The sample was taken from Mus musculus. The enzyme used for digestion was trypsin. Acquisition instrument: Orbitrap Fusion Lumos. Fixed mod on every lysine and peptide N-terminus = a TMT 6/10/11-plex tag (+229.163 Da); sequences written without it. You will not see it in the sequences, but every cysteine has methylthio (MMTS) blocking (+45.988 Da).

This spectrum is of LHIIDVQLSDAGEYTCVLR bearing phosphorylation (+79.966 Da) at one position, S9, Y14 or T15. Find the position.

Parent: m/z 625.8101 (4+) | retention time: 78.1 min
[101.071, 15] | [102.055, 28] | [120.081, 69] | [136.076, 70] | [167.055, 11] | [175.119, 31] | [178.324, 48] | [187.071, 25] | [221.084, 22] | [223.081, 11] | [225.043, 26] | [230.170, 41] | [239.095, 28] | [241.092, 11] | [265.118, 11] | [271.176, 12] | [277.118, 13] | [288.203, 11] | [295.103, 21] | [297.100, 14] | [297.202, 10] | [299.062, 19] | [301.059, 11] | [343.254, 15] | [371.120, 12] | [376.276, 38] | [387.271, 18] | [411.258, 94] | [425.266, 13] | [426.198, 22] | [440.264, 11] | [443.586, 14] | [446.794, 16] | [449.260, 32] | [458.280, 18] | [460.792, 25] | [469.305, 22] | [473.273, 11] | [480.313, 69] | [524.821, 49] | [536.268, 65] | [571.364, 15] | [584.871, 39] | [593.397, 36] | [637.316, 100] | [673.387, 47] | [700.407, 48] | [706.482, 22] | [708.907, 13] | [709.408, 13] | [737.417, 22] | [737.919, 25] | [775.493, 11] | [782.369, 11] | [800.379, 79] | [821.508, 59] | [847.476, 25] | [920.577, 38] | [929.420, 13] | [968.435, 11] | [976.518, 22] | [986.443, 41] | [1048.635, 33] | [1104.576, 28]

The modified site is S9, giving LHIIDVQLS[Phospho]DAGEYTCVLR. With the modification on S9 there is a fit to y6 at 800.379, y7 at 929.420 and y8 at 986.443; with it on Y14 there is not. Compatible with y5 at 637.316, y6 at 800.379 and y8 at 986.443: S9. Not compatible: T15.

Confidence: very high, 99%
Interpreted peaks: 637.32 -> y5; 411.26 -> b5^2; 800.38 -> y6; 136.08 -> Y immonium; 480.31 -> b2; 536.27 -> y4; 821.51 -> b5; 524.82 -> b7^2; 673.39 -> b10-H3PO4^2; 230.17 -> intact tag; 986.44 -> y8; 920.58 -> b6; 593.40 -> b3; 1048.64 -> b7; 175.12 -> y1; 102.06 -> E immonium; 460.79 -> b6^2; 187.07 -> internal-DA; 737.92 -> b12-H3PO4^2 13C; 706.48 -> b4; 737.42 -> b12-H3PO4^2; 387.27 -> y3; 343.25 -> b1; 101.07 -> Q immonium; 929.42 -> y7; 709.41 -> b11-H3PO4^2 13C; 708.91 -> b11-H3PO4^2; 271.18 -> y2-NH3; 265.12 -> internal-YT; 968.44 -> y8-H2O; 782.37 -> y6-H2O; 288.20 -> y2; 297.20 -> b3^2